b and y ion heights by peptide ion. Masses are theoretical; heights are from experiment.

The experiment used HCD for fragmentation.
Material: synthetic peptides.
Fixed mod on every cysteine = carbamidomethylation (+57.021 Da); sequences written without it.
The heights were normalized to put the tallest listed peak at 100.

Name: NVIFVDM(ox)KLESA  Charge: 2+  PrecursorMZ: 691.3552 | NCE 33
177.087 20 "y2";
214.119 100 "b2";
306.130 1 "y3";
327.203 44 "b3";
474.271 6 "b4";
528.258 1 "y9²⁺";
547.309 8 "y5";
603.315 6 "b10²⁺";
694.344 8 "y6";
809.371 12 "y7";
908.439 12 "y8";
963.497 1 "b8";
1055.508 15 "y9";
1076.581 3 "b9";
1168.592 7 "y10";
1205.623 3 "b10"

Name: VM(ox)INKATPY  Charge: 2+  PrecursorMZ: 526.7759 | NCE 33
182.081 5 "y1";
247.111 27 "b2";
279.134 100 "y2";
360.195 4 "b3";
380.182 6 "y3";
436.239 2 "b8²⁺";
474.238 3 "b4";
579.314 3 "y5";
602.333 2 "b5";
673.370 6 "b6";
693.357 6 "y6";
774.418 14 "b7";
806.441 10 "y7";
953.476 3 "y8"

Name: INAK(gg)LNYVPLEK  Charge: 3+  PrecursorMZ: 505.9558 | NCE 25
147.113 2 "y1";
228.134 11 "b2";
243.650 9 "y4²⁺";
276.155 5 "y2";
293.184 2 "y5²⁺";
299.171 4 "b3";
327.700 2 "b5²⁺";
384.722 2 "b6²⁺";
389.239 2 "y3";
431.737 1 "y7²⁺";
466.253 7 "b7²⁺";
486.292 100 "y4";
515.788 2 "b8²⁺";
541.309 8 "b4";
585.361 18 "y5";
609.348 6 "y9²⁺";
644.867 15 "y10²⁺";
654.393 6 "b5";
701.888 13 "y11²⁺";
748.424 16 "y6";
768.436 5 "b6";
862.467 10 "y7";
931.500 14 "b7";
975.551 6 "y8";
1030.568 1 "b8"

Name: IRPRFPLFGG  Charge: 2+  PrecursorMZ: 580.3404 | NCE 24
133.061 7 "y2";
270.192 62 "b2";
280.129 28 "y3";
440.779 9 "b7²⁺";
445.748 4 "y8²⁺";
490.266 18 "y5";
514.314 25 "b8²⁺";
523.346 9 "b4";
523.798 10 "y9²⁺";
542.824 15 "b9²⁺";
637.334 12 "y6";
670.415 9 "b5";
890.488 100 "y8"

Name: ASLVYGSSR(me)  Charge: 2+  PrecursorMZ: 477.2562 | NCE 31
159.076 4 "b2";
189.135 5 "y1";
272.160 15 "b3";
276.167 1 "y2";
292.145 1 "y5²⁺";
363.199 3 "y3";
371.229 4 "b4";
420.220 34 "y4";
583.283 100 "y5";
682.352 35 "y6";
795.436 6 "y7";
882.468 1 "y8"

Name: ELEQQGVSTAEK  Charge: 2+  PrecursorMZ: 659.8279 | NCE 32
147.113 18 "y1";
243.134 45 "b2";
276.155 21 "y2";
347.193 27 "y3";
372.177 12 "b3";
410.214 3 "y8²⁺";
448.240 26 "y4";
474.243 3 "y9²⁺";
500.235 6 "b4";
535.272 100 "y5";
628.294 2 "b5";
634.341 14 "y6";
685.315 1 "b6";
691.362 99 "y7";
784.384 3 "b7";
819.421 31 "y8";
947.479 17 "y9";
1076.522 21 "y10"